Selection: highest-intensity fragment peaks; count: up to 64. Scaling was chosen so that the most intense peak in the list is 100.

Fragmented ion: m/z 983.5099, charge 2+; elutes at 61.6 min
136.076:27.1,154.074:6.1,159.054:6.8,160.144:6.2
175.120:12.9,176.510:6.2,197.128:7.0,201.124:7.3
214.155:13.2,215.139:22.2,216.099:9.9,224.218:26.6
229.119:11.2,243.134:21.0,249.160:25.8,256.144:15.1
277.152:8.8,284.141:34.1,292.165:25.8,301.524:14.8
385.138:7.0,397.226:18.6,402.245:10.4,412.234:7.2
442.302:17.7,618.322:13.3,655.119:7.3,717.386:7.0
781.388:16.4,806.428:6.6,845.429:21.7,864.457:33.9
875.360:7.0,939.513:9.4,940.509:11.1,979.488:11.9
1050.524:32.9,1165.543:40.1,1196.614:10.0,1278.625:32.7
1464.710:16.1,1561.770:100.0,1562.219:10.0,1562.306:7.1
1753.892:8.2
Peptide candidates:
- IYKPWLDADFVSELGGR | secure, 99%
Modified residues: none
Matched intensity: 74%
Bond coverage: 12 of 16
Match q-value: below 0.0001
Protein match: Argininosuccinate synthase (argG, A0ABY6IEV7)
Protein positions: 153-169
Precursor neutral mass: 1965.005 Da
Order taken from the database: I1-Y2, S12-E13, L14-G16
Fragment ions:
imm Y: 136.076
y1: 175.120
internal-LD-CO: 201.124
internal-EL-CO: 215.139
internal-LD: 229.119
internal-EL: 243.134
a2: 249.160
internal-PW-CO: 256.144
b2: 277.152
internal-PW: 284.141
internal-YK: 292.165
internal-PWL: 397.226
y4: 402.245
internal-KPW: 412.234
y6: 618.322
y7: 717.386
y14++: 781.388
y15++: 845.429
y8: 864.457
y9: 979.488
y10: 1050.524
y11: 1165.543
y12: 1278.625
y13: 1464.710
y14: 1561.770

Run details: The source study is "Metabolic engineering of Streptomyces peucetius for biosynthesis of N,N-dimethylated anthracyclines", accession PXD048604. The origin of the sample is Streptomyces peucetius subsp. caesius. Digestion protease: trypsin. The mass spectrometer used was Q Exactive HF, with HCD as the fragmentation method.